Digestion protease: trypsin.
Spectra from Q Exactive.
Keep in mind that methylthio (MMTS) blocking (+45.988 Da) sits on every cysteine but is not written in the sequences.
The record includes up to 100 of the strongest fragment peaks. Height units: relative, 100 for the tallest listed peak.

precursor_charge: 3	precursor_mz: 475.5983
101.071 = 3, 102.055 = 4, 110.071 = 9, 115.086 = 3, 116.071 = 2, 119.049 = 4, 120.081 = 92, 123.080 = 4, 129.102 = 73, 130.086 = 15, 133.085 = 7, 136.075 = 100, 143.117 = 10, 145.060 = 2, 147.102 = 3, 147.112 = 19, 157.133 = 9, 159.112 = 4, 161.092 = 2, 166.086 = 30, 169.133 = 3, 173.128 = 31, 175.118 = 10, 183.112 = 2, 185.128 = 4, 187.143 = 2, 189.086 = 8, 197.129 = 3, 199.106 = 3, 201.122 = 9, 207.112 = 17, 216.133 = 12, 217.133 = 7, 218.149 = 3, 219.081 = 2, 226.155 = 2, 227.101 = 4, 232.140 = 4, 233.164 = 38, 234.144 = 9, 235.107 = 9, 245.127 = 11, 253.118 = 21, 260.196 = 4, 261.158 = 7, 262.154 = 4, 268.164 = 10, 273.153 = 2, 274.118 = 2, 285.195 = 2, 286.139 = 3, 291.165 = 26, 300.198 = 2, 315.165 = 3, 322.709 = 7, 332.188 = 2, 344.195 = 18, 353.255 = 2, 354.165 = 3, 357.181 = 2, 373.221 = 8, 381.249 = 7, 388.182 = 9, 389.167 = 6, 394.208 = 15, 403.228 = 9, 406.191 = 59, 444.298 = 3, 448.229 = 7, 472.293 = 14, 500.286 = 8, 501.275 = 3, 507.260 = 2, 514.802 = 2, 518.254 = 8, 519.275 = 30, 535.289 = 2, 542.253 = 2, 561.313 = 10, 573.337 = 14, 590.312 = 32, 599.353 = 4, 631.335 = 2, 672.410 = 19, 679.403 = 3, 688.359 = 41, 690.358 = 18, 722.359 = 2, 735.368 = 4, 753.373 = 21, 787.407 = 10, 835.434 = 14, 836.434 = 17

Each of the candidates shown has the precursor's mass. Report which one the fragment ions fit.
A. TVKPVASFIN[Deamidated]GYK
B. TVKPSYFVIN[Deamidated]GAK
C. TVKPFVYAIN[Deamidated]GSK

C; TVKPFVYAIN[Deamidated]GSK.

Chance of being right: 0.99
Peak labels:
m/z 147.112: y1+ +K
m/z 234.144: y2+ +S
m/z 291.165: y3+ +G
m/z 406.191: y4+ +N[Deamidated]
m/z 519.275: y5+ +I
m/z 590.312: y6+ +A
m/z 753.373: y7+ +Y
m/z 201.122: b2+ +TV
m/z 573.337: b5+ +KPF
m/z 672.410: b6+ +V
m/z 129.102: y1-H2O+
m/z 130.086: y1-NH3+
m/z 216.133: y2-H2O+
m/z 273.153: y3-H2O+
m/z 388.182: y4-H2O+
m/z 389.167: y4-NH3+
m/z 735.368: y7-H2O+
m/z 183.112: b2-H2O+
m/z 173.128: a2+
m/z 145.060: internal GS
m/z 157.133: internal AI-CO
m/z 185.128: internal AI
m/z 207.112: internal YA-CO
m/z 217.133: internal PF-CO
m/z 226.155: internal KP
m/z 235.107: internal YA
m/z 245.127: internal PF
m/z 286.139: internal IN[Deamidated]G
m/z 344.195: internal PFV
m/z 373.221: internal KPF
m/z 472.293: internal VKPF
m/z 507.260: internal PFVY
m/z 120.081: imm(F)
m/z 136.075: imm(Y)